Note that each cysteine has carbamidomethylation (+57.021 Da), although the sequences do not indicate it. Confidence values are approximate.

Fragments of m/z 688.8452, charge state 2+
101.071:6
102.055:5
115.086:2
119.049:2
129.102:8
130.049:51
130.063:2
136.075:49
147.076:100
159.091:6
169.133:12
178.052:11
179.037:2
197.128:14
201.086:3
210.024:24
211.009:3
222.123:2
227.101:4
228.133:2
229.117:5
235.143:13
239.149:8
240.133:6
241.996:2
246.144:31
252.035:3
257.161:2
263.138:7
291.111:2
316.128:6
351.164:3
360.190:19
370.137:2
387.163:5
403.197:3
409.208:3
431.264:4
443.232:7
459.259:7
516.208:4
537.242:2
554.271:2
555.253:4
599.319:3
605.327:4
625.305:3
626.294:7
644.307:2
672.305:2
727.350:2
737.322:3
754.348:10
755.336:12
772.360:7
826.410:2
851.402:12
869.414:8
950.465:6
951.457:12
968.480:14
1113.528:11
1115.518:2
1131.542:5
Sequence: QKWEAEPVYVQ, probability 0.99
Mods: none | Formula: C64H93N15O19 | Calculated mass: 1375.6772 Da | Explained intensity: 83% | Cleavages seen: 6 of 10 | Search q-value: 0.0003 | Protein match: Zinc-alpha-2-glycoprotein (AZGP1, P25311) | Residues: 166-176 | Organism: Homo sapiens | Order not shown by the fragments: Q1-K2, W3-E6
Assigned peaks:
y1	147.076
y2	246.144
y3	409.208
y5	605.327
b2	257.161
b6	772.360
b7	869.414
b8	968.480
b9	1131.542
y1-NH3	130.049
y2-H2O	228.133
y2-NH3	229.117
b2-H2O	239.149
b2-NH3	240.133
b4-H2O	554.271
b4-NH3	555.253
b5-H2O	625.305
b5-NH3	626.294
b6-H2O	754.348
b6-NH3	755.336
b7-H2O	851.402
b8-H2O	950.465
b8-NH3	951.457
b9-H2O	1113.528
a1	101.071
internal-PV-CO	169.133
internal-PV	197.128
internal-EA	201.086
internal-EP	227.101
internal-VY-CO	235.143
internal-VY	263.138
internal-WE	316.128
internal-PVY	360.190
internal-WEA	387.163
internal-PVYV	459.259
internal-WEAE	516.208
immonium E	102.055
immonium Y	136.075
immonium W	159.091

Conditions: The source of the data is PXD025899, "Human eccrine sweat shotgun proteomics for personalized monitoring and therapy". The biological source of the sample is Homo sapiens. The digesting enzyme was trypsin. Measurements were performed with Q Exactive Plus as the instrument. These are deconvoluted peaks, so an ion of higher charge, the precursor included, can appear at its 1+ m/z.